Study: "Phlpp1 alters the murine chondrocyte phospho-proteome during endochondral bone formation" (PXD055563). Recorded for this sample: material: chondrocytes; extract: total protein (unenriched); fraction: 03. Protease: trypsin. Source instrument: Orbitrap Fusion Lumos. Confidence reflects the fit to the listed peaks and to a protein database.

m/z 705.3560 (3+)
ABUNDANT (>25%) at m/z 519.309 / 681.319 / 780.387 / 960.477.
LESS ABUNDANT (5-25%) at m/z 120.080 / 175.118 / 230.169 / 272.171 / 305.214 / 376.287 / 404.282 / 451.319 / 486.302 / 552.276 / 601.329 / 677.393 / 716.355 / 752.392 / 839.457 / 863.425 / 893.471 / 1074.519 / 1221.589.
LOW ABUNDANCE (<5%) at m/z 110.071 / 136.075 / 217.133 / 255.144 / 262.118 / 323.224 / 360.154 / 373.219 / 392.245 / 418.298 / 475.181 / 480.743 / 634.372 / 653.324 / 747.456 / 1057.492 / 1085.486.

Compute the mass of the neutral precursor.
2113.046 Da, found by subtracting 1.00728 from the m/z and multiplying the difference by 3.

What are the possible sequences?
1) (+304.21)-SC(+57.02)EVLFNPFDDITPR | 0.99

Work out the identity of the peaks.
120.080 immonium F | 175.118 y1 | 255.144 y2-NH3 | 262.118 int FN | 272.171 y2 | 305.214 intact tag | 360.154 int PFD | 373.219 y3 | 392.245 b1 | 475.181 int PFDD | 480.743 y8^2 | 486.302 y4 | 552.276 b2 | 601.329 y5 | 653.324 a3 | 681.319 b3 | 716.355 y6 | 752.392 a4 | 780.387 b4 | 863.425 y7 | 893.471 b5 | 960.477 y8 | 1057.492 y9-NH3 | 1074.519 y9 | 1221.589 y10

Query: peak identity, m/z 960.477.
m/z 960.477: y8, the last 8 residues (PFDDITPR), charge 1+.

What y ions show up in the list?
y1, y2, y3, y4, y5, y6, y7, y8, y9 and y10.

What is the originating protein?
Spliceosome-associated protein CWC27 homolog (Cwc27, Q3TKY6), residues 163 to 177.

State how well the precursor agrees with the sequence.
theoretical_mz=705.3564; error=-0.6 ppm.